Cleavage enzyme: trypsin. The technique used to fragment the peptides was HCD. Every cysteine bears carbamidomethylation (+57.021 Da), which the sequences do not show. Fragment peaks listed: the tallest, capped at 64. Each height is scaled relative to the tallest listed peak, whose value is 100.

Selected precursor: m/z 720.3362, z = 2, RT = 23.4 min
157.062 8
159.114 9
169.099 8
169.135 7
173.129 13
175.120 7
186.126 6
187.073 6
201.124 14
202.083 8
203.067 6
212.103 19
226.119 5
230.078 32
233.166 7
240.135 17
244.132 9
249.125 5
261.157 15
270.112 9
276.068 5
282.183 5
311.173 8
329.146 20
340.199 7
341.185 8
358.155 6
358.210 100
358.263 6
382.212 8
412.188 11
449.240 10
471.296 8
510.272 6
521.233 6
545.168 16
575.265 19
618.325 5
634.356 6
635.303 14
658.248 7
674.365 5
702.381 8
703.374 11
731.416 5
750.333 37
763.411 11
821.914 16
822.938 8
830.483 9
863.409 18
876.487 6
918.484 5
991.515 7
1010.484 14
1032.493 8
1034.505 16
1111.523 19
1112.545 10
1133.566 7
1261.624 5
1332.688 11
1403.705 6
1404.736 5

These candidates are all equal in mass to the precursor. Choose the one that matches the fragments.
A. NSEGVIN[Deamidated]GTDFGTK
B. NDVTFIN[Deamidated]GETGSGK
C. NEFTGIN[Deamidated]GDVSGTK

NDVTFIN[Deamidated]GETGSGK, listed as B. Matching b and y ions: 1 for A, 8 for B and 0 for C.

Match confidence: confident
Ion assignments: 186.126 is y2-H2O | 202.083 is a2 | 230.078 is b2 | 329.146 is b3 | 412.188 is b4-H2O | 449.240 is y5 | 635.303 is y7 | 750.333 is y8 | 863.409 is y9 | 1010.484 is y10 | 1111.523 is y11